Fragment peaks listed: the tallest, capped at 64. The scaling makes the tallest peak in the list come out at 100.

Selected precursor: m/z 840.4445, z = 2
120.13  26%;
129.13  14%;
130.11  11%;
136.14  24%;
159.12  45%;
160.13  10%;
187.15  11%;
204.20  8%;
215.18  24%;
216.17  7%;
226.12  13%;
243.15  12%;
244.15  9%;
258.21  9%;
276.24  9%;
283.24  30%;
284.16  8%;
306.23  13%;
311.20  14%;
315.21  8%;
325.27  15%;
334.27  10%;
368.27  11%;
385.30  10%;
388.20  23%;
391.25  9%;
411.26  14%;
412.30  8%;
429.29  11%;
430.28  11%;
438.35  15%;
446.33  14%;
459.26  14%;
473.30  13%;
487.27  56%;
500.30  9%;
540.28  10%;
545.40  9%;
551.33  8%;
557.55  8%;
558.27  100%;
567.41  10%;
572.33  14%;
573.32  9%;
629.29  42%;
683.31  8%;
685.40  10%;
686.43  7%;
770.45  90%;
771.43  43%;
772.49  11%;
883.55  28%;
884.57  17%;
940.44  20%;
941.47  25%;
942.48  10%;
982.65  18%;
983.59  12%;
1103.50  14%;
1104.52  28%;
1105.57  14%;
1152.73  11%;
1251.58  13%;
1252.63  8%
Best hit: FYGC[+57.0215]GLVIPQVLEGK, 99%
Mods: carbamidomethylation on C4
Calculated monoisotopic mass: 1678.8753 Da
Precursor mass error: -0.5 ppm
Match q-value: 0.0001
Protein match: Arsenite methyltransferase (A0A913X5N3)
Residues: 71-85
Precursor neutral mass: 1678.874 Da
Fragment assignments: 770.45 -> y7 | 771.43 -> y7 isotope | 283.24 -> a2 | 883.55 -> y8 | 136.14 -> imm(Y) | 982.65 -> y9 | 884.57 -> y8 isotope | 446.33 -> y4 | 311.20 -> b2 | 129.13 -> y1-H2O | 983.59 -> y9 isotope | 1152.73 -> y11 | 429.29 -> y4-NH3 | 368.27 -> b3 | 187.15 -> y2-NH3 | 685.40 -> y13++ | 545.40 -> y5 | 500.30 -> a4 | 204.20 -> y2 | 315.21 -> y3-H2O

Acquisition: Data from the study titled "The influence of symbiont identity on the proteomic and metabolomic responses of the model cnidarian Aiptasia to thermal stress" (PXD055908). The sample was prepared from Exaiptasia diaphana. The sample: material: host tissue fraction (symbionts removed). The protease here was trypsin. Mass spectrometer Orbitrap Fusion Lumos, fragmentation HCD. Fragments were measured at unit resolution, so match them within 0.5 m/z.